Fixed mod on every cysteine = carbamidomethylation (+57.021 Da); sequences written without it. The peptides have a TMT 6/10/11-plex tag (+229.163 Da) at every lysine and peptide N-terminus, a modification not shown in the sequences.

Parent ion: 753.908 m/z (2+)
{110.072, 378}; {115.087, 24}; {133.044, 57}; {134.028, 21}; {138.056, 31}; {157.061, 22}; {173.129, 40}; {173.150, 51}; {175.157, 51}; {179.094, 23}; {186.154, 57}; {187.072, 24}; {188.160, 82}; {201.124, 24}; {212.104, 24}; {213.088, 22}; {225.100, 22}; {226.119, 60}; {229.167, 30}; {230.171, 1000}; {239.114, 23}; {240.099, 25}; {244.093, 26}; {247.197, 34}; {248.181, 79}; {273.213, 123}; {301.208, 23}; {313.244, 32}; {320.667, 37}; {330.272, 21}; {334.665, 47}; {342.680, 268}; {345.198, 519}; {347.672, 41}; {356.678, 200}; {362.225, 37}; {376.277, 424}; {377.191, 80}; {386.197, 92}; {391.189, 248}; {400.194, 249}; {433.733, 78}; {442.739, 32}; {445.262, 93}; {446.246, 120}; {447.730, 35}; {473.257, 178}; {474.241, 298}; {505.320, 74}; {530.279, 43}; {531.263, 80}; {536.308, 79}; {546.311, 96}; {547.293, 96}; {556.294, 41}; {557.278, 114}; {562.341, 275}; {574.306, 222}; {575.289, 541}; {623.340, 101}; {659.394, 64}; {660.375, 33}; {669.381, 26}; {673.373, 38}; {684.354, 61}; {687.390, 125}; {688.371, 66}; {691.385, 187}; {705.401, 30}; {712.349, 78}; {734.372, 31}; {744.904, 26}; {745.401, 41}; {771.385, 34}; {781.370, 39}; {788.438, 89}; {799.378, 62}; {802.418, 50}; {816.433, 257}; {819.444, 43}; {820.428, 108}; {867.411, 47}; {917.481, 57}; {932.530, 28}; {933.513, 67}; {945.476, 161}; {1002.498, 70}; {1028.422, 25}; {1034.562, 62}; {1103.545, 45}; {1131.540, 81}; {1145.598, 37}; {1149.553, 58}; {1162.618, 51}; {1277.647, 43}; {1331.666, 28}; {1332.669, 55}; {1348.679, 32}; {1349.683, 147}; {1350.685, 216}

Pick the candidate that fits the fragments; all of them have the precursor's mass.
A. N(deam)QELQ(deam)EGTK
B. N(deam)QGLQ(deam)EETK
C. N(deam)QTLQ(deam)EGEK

The answer is C. Ion matches (b and y): 6 for A, 7 for B and 16 for C.

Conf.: high, 99%
Annotated peaks: 376.277 y1; 505.320 y2; 562.341 y3; 691.385 y4; 820.428 y5; 933.513 y6; 1034.562 y7; 1162.618 y8; 345.198 b1; 473.257 b2; 574.306 b3; 687.390 b4; 816.433 b5; 945.476 b6; 1002.498 b7; 1131.540 b8; 673.373 y4-H2O; 802.418 y5-H2O; 1145.598 y8-NH3; 556.294 b3-H2O; 557.278 b3-NH3; 669.381 b4-H2O; 445.262 a2; 546.311 a3; 659.394 a4; 788.438 a5; 917.481 a6; 1103.545 a8; 744.904 prec-H2O^2+; 745.401 prec-NH3^2+; 230.171 cleaved tag